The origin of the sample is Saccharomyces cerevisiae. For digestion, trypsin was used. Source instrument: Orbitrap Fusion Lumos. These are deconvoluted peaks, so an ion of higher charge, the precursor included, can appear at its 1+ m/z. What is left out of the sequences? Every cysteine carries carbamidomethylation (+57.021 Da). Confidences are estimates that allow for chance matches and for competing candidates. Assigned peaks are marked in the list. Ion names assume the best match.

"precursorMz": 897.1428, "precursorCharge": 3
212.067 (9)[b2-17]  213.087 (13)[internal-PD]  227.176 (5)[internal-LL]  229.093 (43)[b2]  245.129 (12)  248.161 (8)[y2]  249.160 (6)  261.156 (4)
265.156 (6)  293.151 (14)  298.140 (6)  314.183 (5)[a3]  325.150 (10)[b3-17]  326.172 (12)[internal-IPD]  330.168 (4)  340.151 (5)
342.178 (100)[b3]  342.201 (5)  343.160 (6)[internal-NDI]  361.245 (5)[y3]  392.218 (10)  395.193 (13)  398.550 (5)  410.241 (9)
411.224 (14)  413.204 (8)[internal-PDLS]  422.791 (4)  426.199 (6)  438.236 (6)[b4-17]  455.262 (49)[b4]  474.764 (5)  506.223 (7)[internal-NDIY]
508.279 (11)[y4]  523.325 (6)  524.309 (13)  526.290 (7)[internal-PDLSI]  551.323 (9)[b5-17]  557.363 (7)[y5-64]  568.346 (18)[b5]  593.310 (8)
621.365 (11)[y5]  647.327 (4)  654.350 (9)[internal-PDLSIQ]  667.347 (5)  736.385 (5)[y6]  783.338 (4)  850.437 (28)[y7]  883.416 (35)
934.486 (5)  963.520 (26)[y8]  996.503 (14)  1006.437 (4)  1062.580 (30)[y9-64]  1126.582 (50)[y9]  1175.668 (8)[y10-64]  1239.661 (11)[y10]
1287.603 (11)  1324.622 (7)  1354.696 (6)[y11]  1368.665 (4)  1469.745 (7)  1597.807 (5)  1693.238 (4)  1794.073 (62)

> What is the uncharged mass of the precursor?
It comes to 2688.407 Da, via (m/z − 1.00728) × 3.

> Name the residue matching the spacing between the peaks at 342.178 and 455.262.
Observed difference: 113.084. Matching residue: leucine or isoleucine (L/I). Residue mass: 113.084.

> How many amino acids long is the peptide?
The peptide has 23 residues.

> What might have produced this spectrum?
#1 NNLLIPDLSIQNDIYLNDLM[Oxidation]ITK [secure]

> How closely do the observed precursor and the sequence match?
The deviation from the calculated m/z of 897.1421 is +0.8 ppm.

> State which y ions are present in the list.
y2, y3, y4, y5, y6, y7, y8, y9, y10 and y11.